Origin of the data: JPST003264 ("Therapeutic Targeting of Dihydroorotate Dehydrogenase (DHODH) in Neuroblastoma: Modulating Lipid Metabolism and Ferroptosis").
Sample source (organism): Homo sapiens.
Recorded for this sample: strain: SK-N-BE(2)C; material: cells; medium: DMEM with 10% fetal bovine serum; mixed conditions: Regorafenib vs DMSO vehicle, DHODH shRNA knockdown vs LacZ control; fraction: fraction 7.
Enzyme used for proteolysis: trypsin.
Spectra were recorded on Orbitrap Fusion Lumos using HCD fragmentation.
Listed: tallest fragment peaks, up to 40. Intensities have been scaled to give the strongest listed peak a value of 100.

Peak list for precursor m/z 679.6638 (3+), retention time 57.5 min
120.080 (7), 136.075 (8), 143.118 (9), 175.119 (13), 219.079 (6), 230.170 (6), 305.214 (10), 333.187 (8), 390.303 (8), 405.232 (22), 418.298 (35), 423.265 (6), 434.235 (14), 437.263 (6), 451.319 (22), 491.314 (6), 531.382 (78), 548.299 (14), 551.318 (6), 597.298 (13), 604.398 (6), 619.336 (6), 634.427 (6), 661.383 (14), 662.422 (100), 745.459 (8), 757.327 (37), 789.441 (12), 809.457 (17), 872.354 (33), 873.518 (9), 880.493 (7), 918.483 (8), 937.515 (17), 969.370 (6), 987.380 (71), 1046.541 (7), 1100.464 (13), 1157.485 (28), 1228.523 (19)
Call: (tmtpro)-LLMM(ox)AGIDDC(cam)YTSAR
Probability: 99%
Mods: a TMTpro tag on the N-terminus, oxidation on M4 and carbamidomethylation on C10
Elemental formula: C79[13C]7H142N20[15N]2O28S3
Theoretical neutral mass: 2035.9702 Da
Error: -0.3 ppm
Explained intensity: 78%
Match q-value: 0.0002
Taxon: Homo sapiens
Precursor neutral mass: 2035.970 Da
Matched peaks:
175.119: y1 +R
333.187: y3 +SA
434.235: y4 +T
597.298: y5 +Y
757.327: y6 +C(cam)
872.354: y7 +D
987.380: y8 +D
1100.464: y9 +I
1157.485: y10 +G
1228.523: y11 +A
418.298: b1 +(tmtpro)-L
531.382: b2 +L
662.422: b3 +M
809.457: b4 +M(ox)
880.493: b5 +A
937.515: b6 +G
969.370: y8-H2O
745.459: b4-CH4SO
873.518: b6-CH4SO
390.303: a1
634.427: a3
219.079: int M(ox)A
136.075: immonium Y
305.214: cleaved tag